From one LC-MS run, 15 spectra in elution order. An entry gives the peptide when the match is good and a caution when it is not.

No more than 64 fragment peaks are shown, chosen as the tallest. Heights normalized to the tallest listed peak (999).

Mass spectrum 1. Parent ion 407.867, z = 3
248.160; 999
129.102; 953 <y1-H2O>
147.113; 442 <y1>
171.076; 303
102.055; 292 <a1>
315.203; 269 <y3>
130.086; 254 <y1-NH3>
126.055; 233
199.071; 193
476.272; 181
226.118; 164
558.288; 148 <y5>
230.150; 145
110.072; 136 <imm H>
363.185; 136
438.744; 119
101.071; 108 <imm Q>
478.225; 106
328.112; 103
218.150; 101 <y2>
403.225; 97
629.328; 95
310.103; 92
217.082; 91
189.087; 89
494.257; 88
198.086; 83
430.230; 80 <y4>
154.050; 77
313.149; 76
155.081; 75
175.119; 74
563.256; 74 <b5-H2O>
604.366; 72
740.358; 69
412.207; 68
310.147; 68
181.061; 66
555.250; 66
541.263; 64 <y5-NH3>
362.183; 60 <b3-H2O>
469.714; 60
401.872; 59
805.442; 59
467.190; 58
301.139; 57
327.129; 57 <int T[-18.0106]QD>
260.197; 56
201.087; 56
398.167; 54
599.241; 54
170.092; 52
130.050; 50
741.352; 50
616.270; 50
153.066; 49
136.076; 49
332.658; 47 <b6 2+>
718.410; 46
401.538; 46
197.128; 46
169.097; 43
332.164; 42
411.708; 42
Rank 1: ELHSNT[-18.0106]QDPAK (prob. 45%) / ELHS[-18.0106]NTQDPAK (prob. 30%) / E[-18.0106]LHSNTQDPAK (prob. 10%)
The fragments leave the site open.

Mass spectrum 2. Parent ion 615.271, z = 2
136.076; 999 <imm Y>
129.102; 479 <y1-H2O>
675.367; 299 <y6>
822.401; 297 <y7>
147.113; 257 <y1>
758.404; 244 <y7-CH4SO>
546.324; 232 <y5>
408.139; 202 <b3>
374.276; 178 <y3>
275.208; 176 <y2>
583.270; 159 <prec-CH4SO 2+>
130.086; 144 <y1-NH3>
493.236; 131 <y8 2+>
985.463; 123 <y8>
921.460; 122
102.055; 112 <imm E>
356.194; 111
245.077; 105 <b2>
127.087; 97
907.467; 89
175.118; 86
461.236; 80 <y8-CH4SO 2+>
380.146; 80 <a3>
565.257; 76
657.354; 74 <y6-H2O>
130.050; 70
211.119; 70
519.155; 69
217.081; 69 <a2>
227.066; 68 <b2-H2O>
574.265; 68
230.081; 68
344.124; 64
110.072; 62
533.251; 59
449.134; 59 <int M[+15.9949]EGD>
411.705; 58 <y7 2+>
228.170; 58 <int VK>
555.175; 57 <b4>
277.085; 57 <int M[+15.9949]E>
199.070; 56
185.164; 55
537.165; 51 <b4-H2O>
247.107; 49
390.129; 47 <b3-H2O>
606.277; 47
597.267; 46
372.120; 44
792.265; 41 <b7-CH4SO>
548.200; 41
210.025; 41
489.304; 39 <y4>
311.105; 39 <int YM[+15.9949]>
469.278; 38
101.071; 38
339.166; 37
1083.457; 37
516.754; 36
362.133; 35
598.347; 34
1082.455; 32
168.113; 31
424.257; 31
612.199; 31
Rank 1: [+27.9949]-SEYM[+15.9949]EGDVKK (prob. 60%) / S[+27.9949]EYM[+15.9949]EGDVKK (prob. 30%)
The fragments leave the site open.

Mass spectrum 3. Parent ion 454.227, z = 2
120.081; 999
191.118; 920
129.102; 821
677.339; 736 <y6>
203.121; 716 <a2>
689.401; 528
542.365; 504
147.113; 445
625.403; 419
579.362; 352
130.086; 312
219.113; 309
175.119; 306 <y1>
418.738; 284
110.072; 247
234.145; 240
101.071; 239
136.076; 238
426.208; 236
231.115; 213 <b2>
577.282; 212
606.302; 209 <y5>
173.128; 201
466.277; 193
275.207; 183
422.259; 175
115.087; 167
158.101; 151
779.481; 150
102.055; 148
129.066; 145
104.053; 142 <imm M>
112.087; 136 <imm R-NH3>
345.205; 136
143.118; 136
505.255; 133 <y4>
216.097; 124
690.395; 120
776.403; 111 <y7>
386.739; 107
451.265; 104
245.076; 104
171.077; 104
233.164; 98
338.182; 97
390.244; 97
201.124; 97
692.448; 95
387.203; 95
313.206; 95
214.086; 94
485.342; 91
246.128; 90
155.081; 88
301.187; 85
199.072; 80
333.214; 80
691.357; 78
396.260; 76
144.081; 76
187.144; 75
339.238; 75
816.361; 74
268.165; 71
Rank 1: MVATGVC[+71.0371]R (prob. 70%)

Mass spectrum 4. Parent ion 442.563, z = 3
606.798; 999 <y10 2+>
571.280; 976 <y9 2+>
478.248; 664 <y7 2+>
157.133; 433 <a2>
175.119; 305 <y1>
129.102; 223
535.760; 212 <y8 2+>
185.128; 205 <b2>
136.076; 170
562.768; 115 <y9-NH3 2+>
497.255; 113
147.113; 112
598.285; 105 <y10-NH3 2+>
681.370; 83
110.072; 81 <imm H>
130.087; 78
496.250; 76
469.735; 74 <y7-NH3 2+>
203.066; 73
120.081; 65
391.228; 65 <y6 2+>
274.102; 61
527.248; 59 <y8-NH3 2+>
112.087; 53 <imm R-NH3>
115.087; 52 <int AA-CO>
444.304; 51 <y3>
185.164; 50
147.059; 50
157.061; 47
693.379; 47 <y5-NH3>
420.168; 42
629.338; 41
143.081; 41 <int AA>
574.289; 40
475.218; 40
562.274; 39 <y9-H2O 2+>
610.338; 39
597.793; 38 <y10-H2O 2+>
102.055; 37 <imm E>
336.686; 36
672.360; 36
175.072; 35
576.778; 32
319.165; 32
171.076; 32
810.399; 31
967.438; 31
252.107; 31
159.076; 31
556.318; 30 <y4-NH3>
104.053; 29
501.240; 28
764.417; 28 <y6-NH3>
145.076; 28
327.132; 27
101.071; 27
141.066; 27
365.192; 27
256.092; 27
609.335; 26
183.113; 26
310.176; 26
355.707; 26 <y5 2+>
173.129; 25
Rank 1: LAADC[+71.0371]AHELRR (prob. 90%)

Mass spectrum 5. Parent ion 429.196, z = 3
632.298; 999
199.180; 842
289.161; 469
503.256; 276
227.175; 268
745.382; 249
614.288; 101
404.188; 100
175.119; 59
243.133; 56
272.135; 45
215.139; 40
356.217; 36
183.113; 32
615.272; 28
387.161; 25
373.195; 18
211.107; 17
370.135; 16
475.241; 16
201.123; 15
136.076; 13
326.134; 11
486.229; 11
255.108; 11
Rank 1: no peptide assigned

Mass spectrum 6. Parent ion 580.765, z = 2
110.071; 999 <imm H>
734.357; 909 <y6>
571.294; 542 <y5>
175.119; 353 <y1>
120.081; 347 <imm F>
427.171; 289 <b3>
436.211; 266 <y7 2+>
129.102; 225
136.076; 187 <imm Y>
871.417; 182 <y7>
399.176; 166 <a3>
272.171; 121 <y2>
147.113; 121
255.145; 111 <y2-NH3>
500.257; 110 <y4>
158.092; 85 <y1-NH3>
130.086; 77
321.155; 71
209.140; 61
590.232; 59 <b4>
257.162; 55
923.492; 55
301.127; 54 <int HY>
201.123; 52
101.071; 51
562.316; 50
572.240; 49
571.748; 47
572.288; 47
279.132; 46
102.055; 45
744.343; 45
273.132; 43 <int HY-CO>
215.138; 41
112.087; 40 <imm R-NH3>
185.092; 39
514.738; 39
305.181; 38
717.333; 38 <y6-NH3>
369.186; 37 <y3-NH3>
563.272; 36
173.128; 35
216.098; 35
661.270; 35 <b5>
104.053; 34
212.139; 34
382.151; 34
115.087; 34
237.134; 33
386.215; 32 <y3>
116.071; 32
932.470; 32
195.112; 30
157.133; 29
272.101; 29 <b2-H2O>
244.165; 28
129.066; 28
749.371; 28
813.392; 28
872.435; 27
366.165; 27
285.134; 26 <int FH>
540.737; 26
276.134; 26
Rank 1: [+27.9949]-NFHYANNPR (prob. 90%)

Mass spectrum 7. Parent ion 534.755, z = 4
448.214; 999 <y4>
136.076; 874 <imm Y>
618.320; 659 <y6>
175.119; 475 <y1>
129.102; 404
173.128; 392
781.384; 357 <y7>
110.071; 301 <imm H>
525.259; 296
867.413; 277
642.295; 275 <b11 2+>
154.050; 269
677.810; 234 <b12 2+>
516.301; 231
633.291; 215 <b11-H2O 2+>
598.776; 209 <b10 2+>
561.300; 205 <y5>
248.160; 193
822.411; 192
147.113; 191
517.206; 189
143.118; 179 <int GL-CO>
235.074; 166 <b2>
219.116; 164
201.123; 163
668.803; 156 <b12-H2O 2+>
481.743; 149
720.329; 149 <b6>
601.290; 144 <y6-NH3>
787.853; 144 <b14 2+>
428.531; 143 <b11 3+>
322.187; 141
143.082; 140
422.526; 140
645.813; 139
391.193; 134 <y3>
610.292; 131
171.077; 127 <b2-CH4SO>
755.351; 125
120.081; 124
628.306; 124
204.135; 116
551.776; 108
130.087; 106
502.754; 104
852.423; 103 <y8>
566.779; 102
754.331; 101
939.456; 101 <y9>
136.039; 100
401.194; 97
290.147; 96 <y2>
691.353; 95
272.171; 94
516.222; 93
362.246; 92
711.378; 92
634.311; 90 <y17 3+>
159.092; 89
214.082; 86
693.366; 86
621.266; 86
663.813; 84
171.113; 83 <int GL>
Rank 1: SM[+15.9949]SELRPQHNSAYGLGTDR isolated at M+1 (prob. 99%)

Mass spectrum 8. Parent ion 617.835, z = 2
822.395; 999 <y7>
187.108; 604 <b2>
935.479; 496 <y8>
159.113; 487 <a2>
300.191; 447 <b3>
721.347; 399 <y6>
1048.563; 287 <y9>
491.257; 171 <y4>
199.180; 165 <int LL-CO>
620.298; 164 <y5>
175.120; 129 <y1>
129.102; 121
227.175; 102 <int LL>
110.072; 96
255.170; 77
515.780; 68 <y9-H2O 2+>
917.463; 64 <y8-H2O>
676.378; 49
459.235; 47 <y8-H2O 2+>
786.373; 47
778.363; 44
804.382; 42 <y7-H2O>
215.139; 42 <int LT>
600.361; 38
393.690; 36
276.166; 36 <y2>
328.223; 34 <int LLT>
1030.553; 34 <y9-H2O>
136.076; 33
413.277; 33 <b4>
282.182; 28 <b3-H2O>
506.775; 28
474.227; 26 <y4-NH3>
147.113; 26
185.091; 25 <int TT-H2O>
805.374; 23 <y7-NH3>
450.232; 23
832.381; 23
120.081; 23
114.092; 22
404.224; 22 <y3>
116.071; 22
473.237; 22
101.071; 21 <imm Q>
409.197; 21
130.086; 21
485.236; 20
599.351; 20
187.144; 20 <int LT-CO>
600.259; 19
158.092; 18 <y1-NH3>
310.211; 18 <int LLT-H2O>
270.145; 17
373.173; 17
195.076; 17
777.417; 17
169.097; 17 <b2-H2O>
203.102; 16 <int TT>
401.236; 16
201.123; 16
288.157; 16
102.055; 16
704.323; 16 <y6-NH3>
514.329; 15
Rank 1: SVLLTTQ[+0.9840]SQTR (prob. 99%)

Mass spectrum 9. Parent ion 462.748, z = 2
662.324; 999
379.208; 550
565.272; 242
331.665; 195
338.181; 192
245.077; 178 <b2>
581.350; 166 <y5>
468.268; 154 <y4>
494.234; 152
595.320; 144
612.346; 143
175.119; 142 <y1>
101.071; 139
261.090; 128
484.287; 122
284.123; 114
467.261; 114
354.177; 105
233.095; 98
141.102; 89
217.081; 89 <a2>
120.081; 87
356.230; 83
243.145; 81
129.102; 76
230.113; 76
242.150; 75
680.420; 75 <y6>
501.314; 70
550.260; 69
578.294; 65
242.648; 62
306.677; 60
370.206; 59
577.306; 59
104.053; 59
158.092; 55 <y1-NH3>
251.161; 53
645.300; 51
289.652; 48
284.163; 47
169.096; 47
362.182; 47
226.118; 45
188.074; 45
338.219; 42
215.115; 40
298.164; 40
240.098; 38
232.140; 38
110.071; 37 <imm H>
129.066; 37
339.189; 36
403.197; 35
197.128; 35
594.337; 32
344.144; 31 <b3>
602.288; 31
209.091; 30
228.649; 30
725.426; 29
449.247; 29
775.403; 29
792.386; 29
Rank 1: DEVIGHVR (prob. 60%)

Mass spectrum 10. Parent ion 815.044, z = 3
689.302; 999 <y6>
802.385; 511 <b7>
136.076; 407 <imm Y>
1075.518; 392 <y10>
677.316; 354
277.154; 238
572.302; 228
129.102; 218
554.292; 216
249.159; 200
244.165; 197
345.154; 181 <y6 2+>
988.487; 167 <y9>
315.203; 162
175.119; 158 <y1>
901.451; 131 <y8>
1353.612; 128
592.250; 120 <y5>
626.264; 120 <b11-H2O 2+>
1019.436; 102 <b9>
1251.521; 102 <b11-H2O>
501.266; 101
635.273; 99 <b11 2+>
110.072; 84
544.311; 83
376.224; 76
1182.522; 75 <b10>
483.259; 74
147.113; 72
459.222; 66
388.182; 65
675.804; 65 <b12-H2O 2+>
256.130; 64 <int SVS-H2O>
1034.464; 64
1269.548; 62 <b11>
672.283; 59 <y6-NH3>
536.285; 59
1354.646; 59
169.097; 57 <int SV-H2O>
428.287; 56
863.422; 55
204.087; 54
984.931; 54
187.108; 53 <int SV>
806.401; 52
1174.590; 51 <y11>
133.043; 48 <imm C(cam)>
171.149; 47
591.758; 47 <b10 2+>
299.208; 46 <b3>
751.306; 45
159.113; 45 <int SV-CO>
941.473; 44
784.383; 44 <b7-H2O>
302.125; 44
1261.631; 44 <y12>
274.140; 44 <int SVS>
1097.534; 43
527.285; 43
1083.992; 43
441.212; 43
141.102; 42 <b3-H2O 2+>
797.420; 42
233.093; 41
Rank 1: KAVQNSC[+71.0371]GC[+57.0215]YSVSSVLPGC[+57.0215]AER (prob. 70%)

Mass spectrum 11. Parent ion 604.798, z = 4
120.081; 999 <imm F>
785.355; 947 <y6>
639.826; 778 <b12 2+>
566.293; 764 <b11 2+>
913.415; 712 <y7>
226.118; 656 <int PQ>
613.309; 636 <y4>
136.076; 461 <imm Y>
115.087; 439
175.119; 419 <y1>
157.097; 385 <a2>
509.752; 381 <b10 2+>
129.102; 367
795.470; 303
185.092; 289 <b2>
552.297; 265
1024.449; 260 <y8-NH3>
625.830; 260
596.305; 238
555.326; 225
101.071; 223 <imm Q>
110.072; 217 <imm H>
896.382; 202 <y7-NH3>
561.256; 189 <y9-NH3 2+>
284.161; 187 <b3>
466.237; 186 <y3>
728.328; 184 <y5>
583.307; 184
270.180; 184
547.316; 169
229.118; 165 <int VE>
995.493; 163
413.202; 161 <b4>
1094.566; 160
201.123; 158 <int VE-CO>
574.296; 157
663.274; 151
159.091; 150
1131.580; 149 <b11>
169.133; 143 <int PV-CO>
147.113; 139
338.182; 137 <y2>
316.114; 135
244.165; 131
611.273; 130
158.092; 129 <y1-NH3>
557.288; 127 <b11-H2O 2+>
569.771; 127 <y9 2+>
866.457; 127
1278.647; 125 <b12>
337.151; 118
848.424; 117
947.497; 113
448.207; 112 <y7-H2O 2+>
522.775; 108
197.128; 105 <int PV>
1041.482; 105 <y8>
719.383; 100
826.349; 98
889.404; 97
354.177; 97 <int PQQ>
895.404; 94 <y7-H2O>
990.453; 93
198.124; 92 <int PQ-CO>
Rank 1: SPVEKPHN[+0.9840]GALFPQQGDFQYR (prob. 90%)

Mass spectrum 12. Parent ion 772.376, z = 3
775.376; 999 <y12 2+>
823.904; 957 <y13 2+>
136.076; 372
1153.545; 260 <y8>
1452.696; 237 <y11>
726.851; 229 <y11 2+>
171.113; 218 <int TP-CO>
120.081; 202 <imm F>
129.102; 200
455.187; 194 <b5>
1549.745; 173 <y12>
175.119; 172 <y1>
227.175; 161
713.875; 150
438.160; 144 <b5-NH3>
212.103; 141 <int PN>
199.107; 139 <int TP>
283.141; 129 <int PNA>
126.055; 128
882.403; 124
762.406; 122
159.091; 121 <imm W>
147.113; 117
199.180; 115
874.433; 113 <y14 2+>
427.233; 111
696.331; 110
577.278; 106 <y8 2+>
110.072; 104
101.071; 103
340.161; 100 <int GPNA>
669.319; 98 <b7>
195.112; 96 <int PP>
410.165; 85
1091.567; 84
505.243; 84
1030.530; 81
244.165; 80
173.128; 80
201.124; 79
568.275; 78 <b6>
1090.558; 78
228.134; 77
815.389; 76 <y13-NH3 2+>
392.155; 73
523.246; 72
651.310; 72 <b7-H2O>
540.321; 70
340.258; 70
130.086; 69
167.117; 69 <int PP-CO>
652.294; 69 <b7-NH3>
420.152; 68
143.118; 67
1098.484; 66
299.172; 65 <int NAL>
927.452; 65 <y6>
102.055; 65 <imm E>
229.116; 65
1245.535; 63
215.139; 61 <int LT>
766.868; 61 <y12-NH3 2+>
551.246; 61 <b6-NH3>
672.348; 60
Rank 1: DGPNALTPPPTTPEW[+31.9898]VKFC[+57.0215]R (prob. 40%)

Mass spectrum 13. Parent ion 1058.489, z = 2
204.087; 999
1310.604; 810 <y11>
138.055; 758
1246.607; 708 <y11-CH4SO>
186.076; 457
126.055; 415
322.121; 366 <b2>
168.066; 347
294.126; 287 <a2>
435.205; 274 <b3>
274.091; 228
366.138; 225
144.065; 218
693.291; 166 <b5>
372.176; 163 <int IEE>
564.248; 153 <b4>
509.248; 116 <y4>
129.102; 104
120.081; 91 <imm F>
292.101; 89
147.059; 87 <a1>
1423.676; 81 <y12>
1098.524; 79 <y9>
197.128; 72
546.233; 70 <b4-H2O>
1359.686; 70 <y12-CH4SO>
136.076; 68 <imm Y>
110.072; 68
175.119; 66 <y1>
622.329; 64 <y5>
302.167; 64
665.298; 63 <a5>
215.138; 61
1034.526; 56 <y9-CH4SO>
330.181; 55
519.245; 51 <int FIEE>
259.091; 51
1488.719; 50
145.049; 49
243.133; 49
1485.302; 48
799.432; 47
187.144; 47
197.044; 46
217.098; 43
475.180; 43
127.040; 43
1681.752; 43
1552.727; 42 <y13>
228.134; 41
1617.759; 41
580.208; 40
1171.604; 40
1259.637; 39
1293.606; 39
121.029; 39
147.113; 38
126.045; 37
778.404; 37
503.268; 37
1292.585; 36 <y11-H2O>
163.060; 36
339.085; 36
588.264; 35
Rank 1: C[+71.0371]FIEEIPDETM[+15.9949]VIGNYR (prob. 70%)

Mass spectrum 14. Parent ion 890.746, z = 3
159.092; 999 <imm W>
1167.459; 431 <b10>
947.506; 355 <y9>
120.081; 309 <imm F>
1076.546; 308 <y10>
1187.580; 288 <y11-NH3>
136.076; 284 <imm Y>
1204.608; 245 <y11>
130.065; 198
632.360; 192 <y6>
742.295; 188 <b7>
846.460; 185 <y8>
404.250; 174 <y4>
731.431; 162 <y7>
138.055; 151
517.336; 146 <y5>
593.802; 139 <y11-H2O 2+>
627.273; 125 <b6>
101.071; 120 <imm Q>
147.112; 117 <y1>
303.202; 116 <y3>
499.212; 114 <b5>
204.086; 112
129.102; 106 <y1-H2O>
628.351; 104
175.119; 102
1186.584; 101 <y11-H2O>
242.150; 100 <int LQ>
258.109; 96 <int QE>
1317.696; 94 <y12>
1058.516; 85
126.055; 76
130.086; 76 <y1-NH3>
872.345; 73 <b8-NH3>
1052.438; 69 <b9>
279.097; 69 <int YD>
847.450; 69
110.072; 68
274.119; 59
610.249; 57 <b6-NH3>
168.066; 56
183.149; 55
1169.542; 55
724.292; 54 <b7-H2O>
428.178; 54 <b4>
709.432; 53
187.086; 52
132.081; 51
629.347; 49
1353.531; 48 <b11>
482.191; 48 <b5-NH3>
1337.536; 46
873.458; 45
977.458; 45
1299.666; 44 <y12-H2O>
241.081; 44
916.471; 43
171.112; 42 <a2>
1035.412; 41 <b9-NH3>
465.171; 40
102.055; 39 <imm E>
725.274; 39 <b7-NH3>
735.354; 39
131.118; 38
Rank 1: PTDNAQDFYDWLQETDVDLTGVK (prob. 99%)

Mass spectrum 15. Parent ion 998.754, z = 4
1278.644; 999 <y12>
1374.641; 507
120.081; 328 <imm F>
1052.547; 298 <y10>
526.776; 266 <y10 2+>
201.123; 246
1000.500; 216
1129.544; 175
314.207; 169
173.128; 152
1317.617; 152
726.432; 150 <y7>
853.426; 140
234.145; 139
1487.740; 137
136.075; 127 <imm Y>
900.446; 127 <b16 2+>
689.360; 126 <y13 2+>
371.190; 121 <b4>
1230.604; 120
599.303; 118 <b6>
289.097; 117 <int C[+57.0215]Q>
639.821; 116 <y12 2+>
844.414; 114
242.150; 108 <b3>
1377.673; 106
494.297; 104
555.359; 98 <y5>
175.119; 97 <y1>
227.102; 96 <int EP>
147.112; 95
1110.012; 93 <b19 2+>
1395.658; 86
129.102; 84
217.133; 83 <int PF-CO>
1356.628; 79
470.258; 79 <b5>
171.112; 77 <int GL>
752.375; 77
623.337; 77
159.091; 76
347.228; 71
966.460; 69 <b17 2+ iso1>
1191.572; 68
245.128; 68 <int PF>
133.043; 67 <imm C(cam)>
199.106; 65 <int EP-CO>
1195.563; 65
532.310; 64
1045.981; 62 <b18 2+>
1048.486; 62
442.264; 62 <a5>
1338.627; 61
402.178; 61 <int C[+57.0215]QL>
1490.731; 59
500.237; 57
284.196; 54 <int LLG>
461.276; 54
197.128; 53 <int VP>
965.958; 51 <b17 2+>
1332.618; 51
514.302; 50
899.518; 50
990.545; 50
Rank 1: AGLEVEPFESVHVYELMC[+57.0215]QLLGIVPEPNDGNPGILR (prob. 90%)

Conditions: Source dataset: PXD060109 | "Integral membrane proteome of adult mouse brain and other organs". Source species: Mus musculus. Sample details: genotype: wild type; material: intestine; extract: integral membrane fraction (carbonate-extracted); time: adult. The enzyme used for digestion was trypsin.